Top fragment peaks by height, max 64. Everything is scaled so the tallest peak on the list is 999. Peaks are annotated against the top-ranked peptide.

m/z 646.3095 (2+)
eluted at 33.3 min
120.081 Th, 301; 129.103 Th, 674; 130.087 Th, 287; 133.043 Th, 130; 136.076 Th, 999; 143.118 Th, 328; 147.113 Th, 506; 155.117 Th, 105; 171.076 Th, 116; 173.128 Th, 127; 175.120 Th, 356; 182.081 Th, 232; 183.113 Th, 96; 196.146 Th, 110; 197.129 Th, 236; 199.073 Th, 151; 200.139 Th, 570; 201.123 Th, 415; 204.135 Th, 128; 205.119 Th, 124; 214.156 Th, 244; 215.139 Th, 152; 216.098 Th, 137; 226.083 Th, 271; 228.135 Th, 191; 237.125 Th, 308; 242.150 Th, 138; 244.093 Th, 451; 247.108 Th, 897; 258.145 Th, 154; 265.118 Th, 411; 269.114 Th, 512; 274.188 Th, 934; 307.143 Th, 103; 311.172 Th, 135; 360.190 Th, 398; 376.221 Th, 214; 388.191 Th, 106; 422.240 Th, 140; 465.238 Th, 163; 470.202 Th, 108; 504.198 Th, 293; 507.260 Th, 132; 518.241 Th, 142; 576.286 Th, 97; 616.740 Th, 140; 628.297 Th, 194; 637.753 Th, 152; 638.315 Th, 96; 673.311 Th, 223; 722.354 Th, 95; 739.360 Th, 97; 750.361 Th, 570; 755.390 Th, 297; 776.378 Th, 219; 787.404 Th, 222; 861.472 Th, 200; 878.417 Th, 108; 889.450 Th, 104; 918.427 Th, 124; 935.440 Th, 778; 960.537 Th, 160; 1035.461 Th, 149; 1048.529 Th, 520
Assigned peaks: 147.11 (y1+ +K), 376.22 (y3+ +TQ), 507.26 (y4+ +M), 750.36 (y6+ +GW), 878.42 (y7+ +Q), 935.44 (y8+ +G), 1048.53 (y9+ +L), 244.09 (b2+ +EN), 129.10 (y1-H2O+), 130.09 (y1-NH3+), 258.15 (y2-NH3+), 226.08 (b2-H2O+), 216.10 (a2+)
Candidates, best first:
#1 ENLGQGWMTQK [secure, 99%]
Chemical formula: C55H86N16O18S; Theoretical neutral mass: 1290.6027 Da; Share of listed intensity explained: 28%; Backbone bonds with an ion: 7 of 10; From protein: Epoxide hydrolase 1 (EPHX1, P07099); Organism: Homo sapiens

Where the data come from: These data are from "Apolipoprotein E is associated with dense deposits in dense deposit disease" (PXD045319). This one is from Homo sapiens. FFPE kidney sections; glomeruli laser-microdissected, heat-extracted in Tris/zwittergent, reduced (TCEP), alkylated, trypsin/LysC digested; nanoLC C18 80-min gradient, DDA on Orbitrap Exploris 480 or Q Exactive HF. Sample details: material: laser-microdissected glomeruli (FFPE kidney biopsy). The digesting enzyme was trypsin.